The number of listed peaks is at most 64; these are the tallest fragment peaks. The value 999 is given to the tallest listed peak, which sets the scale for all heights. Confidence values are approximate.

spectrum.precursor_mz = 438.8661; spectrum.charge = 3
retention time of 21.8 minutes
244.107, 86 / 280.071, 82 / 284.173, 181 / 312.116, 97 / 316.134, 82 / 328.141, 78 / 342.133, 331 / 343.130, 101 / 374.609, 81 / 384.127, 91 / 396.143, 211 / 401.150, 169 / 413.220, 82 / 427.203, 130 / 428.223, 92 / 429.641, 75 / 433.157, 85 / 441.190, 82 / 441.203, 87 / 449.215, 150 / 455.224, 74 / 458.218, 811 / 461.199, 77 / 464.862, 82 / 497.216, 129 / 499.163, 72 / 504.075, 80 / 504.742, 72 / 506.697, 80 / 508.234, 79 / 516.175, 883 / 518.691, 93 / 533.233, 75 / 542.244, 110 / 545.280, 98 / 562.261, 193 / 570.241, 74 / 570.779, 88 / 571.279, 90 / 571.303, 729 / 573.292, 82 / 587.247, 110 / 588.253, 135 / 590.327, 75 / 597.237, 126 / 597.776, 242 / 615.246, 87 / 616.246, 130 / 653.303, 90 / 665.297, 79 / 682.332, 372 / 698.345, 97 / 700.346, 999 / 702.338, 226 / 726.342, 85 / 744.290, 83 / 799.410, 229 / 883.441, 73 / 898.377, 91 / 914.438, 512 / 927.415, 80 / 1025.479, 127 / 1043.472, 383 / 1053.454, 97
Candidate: C[Propionamide]PEDVELC[Propionamide]HK (99%)
Modifications: propionamide on C1 and propionamide on C8 | Formula: C54H87N15O19S2 | Precursor error: +1.6 ppm | Matched intensity: 63% | Bonds covered: 8 of 9 | Measured neutral mass: 1313.576 Da | Order not fixed by the main ion series: H9-K10
Marked peaks: 284.173 is y2 | 458.218 is y3 | 571.303 is y4 | 700.346 is y5 | 799.410 is y6 | 914.438 is y7 | 1043.472 is y8 | 570.779 is y9++ | 401.150 is b3 | 516.175 is b4 | 615.246 is b5 | 744.290 is b6 | 441.190 is y3-NH3 | 682.332 is y5-H2O | 449.215 is y7-NH3++ | 1025.479 is y8-H2O | 562.261 is y9-NH3++ | 597.237 is b5-H2O | 587.247 is a5 | 312.116 is internal C[Propionamide]H | 342.133 is internal PED | 570.241 is internal PEDVE | 571.279 is y9++ M+1

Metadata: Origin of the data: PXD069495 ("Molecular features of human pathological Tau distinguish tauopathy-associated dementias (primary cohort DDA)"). Sample species: Homo sapiens. Experimental condition: material: cerebral cortex; clinical group: chronic traumatic encephalopathy; extract: sarkosyl-insoluble fraction. Protein cleavage by trypsin. MS instrument: timsTOF Pro.